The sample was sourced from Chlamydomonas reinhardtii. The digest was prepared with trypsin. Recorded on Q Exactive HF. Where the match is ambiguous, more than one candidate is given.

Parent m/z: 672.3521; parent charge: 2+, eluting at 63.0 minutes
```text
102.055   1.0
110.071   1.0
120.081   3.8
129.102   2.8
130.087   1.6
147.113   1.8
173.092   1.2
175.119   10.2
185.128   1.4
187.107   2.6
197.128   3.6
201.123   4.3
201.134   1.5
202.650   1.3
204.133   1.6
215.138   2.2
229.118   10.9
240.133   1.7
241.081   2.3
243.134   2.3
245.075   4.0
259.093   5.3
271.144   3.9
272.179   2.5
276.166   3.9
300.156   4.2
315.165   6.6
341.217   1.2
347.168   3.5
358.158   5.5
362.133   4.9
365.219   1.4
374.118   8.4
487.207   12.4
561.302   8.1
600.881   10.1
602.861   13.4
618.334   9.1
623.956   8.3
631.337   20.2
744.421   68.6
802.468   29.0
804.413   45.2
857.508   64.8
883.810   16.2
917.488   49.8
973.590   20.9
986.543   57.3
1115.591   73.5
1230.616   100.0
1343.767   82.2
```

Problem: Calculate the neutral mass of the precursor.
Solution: Computed: 1342.690 Da. Method: (m/z − 1.00728) × 2.

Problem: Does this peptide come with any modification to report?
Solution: No, none to report.

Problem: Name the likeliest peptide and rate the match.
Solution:
* IDEEILEEVVR [90%]

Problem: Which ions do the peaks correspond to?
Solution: 102.055 = imm(E), 175.119 = y_1, 201.123 = a_2, 215.138 = internal EI-28, 229.118 = b_2, 241.081 = internal EE-18, 243.134 = internal EI, 245.075 = internal DE, 259.093 = internal EE, 358.158 = b_3, 374.118 = internal DEE, 487.207 = b_4, 631.337 = y_5, 744.421 = y_6, 857.508 = y_7, 986.543 = y_8, 1115.591 = y_9, 1230.616 = y_10

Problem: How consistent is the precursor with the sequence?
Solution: -6.2 ppm, based on a calculated m/z of 672.3563.

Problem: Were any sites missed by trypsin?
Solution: No missed cleavages.

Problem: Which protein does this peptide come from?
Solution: non-specific serine/threonine protein kinase (CHLRE_04g211600v5, A0A2K3DU06), residues 307 to 317.